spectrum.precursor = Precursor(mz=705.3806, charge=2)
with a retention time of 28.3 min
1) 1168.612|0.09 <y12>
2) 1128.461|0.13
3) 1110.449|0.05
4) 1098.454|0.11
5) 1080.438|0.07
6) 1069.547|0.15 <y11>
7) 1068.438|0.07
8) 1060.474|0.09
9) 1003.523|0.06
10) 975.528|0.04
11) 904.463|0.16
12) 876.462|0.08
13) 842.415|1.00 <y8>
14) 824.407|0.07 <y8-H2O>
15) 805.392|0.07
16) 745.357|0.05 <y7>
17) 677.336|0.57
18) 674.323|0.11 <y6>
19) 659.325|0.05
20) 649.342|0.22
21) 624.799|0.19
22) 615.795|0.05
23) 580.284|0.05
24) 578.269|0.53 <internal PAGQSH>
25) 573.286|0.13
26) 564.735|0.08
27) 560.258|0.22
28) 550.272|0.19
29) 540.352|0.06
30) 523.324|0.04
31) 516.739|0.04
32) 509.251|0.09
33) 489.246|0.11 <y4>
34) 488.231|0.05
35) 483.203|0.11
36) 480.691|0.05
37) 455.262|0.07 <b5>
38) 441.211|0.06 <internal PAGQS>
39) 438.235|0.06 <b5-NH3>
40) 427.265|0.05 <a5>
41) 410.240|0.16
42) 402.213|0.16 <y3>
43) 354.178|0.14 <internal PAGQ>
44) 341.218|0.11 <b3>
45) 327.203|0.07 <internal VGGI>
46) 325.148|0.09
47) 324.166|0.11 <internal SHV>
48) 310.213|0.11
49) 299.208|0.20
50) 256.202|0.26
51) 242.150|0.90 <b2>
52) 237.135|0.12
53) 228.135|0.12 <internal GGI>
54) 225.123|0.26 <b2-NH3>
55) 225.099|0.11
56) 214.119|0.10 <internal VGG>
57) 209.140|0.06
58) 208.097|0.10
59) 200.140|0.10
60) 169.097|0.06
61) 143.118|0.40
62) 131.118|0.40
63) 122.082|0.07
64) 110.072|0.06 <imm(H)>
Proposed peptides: {"LQVGGIPAGQSHVF": 0.99}
PTMs: none; Molecular formula: C64H100N18O18; Calculated monoisotopic mass: 1408.7463 Da; Error: +0.2 ppm; Cleavages seen: 8 of 13; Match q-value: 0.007; Stretches of unproven order: L1-Q2, G9-Q10, H12-F14

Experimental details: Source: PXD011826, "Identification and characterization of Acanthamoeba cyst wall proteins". The biological source of the sample is Acanthamoeba castellanii str. Neff. Sample details: strain: Neff; material: purified mature cyst walls. Digestion: chymotrypsin.